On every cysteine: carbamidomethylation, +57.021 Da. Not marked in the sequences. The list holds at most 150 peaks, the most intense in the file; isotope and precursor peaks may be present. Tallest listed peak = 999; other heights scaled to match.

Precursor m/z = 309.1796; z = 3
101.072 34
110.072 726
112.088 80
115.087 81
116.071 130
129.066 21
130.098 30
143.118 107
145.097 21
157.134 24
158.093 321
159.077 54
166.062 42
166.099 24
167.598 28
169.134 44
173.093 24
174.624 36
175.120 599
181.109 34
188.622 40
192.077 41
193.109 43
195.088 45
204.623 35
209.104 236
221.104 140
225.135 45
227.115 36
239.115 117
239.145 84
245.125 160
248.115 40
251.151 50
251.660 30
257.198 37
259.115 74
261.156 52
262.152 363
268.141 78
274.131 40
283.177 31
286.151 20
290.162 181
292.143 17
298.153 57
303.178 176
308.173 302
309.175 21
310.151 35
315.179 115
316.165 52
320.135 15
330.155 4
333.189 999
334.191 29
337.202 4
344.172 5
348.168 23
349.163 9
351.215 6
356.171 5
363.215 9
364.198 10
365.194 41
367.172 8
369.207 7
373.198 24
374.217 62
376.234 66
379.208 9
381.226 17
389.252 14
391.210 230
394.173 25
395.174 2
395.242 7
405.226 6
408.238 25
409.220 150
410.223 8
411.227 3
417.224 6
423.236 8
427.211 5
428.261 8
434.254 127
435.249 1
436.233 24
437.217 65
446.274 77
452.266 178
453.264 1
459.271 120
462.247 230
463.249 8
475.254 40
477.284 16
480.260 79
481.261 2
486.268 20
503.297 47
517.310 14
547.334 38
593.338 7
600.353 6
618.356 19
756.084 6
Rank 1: GIHTAIASR
Posterior probability: 99%
PTMs: none
Formula: C39H68N14O12
Intensity explained: 66%
Bond coverage: 6 of 8
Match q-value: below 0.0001
Measured neutral mass: 924.517 Da
Labelled peaks: 175.120 y1, 262.152 y2, 333.189 y3, 446.274 y4, 517.310 y5, 618.356 y6, 409.220 b4, 480.260 b5, 593.338 b6, 158.093 y1-NH3, 245.125 y2-NH3, 315.179 y3-H2O, 316.165 y3-NH3, 428.261 y4-H2O, 600.353 y6-H2O, 369.207 y7-H2O 2+, 290.162 b3-H2O, 391.210 b4-H2O, 462.247 b5-H2O, 143.118 a2, 381.226 a4, 452.266 a5, 303.178 precursor-H2O 3+, 145.097 internal TA-CO, 159.077 internal AS, 173.093 internal TA, 221.104 internal HT-H2O, 239.115 internal HT, 251.151 internal IH, 292.143 internal HTA-H2O, 310.151 internal HTA, 423.236 internal IHTA, 110.072 Imm-H, 112.088 Imm-R-NH3, 334.191 y3 iso1, 410.223 b4 iso1, 411.227 b4 iso2, 463.249 b5-H2O iso1, 481.261 b5 iso1

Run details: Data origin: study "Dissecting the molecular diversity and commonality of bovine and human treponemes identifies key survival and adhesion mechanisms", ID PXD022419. Sample details: material: cell pellet. Protease: trypsin. Analysis was carried out on Q Exactive.